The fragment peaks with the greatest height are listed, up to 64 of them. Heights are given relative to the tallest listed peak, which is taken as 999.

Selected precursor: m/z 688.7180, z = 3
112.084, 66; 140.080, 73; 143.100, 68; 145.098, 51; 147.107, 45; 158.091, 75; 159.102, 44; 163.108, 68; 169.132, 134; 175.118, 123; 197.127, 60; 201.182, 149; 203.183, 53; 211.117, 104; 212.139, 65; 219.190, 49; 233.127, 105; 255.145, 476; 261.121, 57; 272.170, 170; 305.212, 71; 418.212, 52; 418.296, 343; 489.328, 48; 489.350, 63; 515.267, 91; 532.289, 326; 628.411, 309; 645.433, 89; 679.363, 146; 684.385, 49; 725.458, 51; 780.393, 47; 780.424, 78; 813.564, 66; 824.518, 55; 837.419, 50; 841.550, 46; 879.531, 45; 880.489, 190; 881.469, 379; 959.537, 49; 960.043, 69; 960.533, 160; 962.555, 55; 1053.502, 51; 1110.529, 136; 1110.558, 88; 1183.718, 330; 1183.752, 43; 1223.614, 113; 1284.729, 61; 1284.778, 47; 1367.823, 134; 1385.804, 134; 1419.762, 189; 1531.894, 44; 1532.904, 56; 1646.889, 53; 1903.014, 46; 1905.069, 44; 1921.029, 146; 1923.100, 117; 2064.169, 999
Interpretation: (itraq8)-LARPVLGGN(deam)TTFPYPR (high, 95%)
Molecular formula: C88[13C]7H150N25[15N]O25; Calculated monoisotopic mass: 2063.1471 Da; Mass error: -7.2 ppm; Explained intensity: 59%; Backbone bonds with an ion: 12 of 15; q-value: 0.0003
Fragment assignments: 158.091 [y1-17] | 175.118 [y1] | 197.127 [PV internal] | 255.145 [y2-17] | 272.170 [y2] | 305.212 [intact tag] | 418.212 [y3-17] | 418.296 [b1] | 489.328 [b2] | 515.267 [y4-17] | 532.289 [y4] | 628.411 [b3-17] | 645.433 [b3] | 679.363 [y5] | 725.458 [b4-17] | 780.393 [y6] | 813.564 [a5] | 824.518 [b5-17] | 841.550 [b5] | 1053.502 [y9] | 1110.529 [y10] | 1183.718 [b9] | 1223.614 [y11] | 1284.778 [b10] | 1385.804 [b11] | 1532.904 [b12] | 1646.889 [y15] | 2064.169 [p]

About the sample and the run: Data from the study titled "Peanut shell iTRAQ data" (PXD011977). In terms of species, the sample is from Arachis hypogaea. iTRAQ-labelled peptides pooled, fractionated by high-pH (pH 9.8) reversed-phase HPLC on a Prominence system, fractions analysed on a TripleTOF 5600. The sample: run type: fraction series; material: shell; extract: high-pH reversed-phase peptide fraction; itraq channels: mixed treatment conditions. The digesting enzyme was trypsin. Measured on TripleTOF 5600.